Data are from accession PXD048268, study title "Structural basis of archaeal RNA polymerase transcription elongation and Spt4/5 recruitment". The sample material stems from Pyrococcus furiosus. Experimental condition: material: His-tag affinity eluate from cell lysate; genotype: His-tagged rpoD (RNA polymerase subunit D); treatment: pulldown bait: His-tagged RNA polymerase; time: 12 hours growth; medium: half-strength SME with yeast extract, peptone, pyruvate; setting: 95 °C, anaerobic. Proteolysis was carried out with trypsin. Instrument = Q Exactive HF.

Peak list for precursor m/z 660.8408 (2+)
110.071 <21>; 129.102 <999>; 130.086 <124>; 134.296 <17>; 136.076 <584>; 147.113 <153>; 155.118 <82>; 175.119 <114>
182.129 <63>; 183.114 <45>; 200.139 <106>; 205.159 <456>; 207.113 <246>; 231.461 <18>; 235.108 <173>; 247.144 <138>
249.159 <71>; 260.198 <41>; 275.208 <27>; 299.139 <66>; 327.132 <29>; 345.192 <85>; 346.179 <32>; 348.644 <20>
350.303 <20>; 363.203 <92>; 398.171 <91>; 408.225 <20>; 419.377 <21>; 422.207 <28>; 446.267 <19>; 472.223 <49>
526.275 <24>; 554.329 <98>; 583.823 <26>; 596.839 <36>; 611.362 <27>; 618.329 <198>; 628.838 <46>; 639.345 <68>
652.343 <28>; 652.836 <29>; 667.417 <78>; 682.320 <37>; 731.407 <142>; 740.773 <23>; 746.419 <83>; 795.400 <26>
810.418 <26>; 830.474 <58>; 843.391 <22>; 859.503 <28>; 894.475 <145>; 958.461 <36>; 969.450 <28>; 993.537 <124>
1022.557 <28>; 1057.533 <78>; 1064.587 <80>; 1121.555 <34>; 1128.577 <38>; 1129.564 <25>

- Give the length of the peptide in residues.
  Residues: 11.

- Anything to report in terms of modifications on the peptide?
  Yes, the peptide has oxidation on M7 and oxidation on M8.

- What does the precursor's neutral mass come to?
  Using (m/z − 1.00728) × 2, the mass is 1319.667 Da.

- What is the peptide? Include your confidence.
  1. KAYYLGM(+15.99)M(+15.99)ALK	confident

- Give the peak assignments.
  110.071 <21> unknown; 129.102 <999> y_1-H2O; 130.086 <124> y_1-NH3; 134.296 <17> unknown; 136.076 <584> Imm-Y; 147.113 <153> y_1; 155.118 <82> unknown; 175.119 <114> unknown
182.129 <63> b_2-H2O; 183.114 <45> b_2-NH3; 200.139 <106> b_2; 205.159 <456> unknown; 207.113 <246> unknown; 231.461 <18> unknown; 235.108 <173> unknown; 247.144 <138> unknown
249.159 <71> unknown; 260.198 <41> y_2; 275.208 <27> unknown; 299.139 <66> unknown; 327.132 <29> unknown; 345.192 <85> b_3-H2O; 346.179 <32> b_3-NH3; 348.644 <20> unknown
350.303 <20> unknown; 363.203 <92> b_3; 398.171 <91> internal AYY; 408.225 <20> unknown; 419.377 <21> unknown; 422.207 <28> b_7(2+); 446.267 <19> unknown; 472.223 <49> unknown
526.275 <24> b_4; 554.329 <98> unknown; 583.823 <26> unknown; 596.839 <36> unknown; 611.362 <27> unknown; 618.329 <198> y_6-CH4SO; 628.838 <46> precursor-CH4SO(2+); 639.345 <68> b_5
652.343 <28> unknown; 652.836 <29> unknown; 667.417 <78> unknown; 682.320 <37> y_6; 731.407 <142> y_7-CH4SO; 740.773 <23> unknown; 746.419 <83> unknown; 795.400 <26> y_7
810.418 <26> unknown; 830.474 <58> unknown; 843.391 <22> b_7; 859.503 <28> unknown; 894.475 <145> y_8-CH4SO; 958.461 <36> y_8; 969.450 <28> unknown; 993.537 <124> unknown
1022.557 <28> unknown; 1057.533 <78> y_9-CH4SO; 1064.587 <80> unknown; 1121.555 <34> y_9; 1128.577 <38> y_10-CH4SO; 1129.564 <25> unknown

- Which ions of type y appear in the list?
  y1, y2, y6, y7, y8 and y9.